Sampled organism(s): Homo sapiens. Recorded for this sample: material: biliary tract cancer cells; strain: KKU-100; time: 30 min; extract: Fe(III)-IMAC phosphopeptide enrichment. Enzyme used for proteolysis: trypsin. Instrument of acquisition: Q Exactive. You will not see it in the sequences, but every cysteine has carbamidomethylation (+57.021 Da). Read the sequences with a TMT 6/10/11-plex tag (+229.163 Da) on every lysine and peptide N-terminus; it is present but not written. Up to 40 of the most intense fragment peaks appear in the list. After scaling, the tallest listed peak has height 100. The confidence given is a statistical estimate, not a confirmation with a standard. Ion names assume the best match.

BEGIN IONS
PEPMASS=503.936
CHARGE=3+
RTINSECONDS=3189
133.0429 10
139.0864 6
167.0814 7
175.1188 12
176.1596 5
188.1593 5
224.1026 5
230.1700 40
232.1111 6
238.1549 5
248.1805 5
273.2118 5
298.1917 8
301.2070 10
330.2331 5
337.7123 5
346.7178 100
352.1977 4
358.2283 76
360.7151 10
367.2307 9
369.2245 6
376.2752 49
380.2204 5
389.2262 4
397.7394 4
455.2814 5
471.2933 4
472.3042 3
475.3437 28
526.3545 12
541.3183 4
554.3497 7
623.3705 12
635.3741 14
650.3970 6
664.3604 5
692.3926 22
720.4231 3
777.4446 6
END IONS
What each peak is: 133.0429 is immonium C(cam), 230.1700 is tag ion, 273.2118 is a1, 301.2070 is b1, 330.2331 is a2, 358.2283 is b2, 376.2752 is y1, 455.2814 is b3, 475.3437 is y2, 526.3545 is a4, 554.3497 is b4, 623.3705 is b5-H3PO4, 635.3741 is y3, 692.3926 is y4, 720.4231 is b6-H3PO4, 777.4446 is b7-H3PO4
Ranked matches:
1. AGPVS(+79.97)PGCVK [near certain]
Calculated monoisotopic mass: 1508.7828 Da; Share of listed intensity explained: 57%; Bonds covered: 8 of 9; Protein match: Protein mono-ADP-ribosyltransferase PARP10 (PARP10, Q53GL7); Species: Homo sapiens; Measured neutral mass: 1508.786 Da; Residues the ladder does not order: S5-P6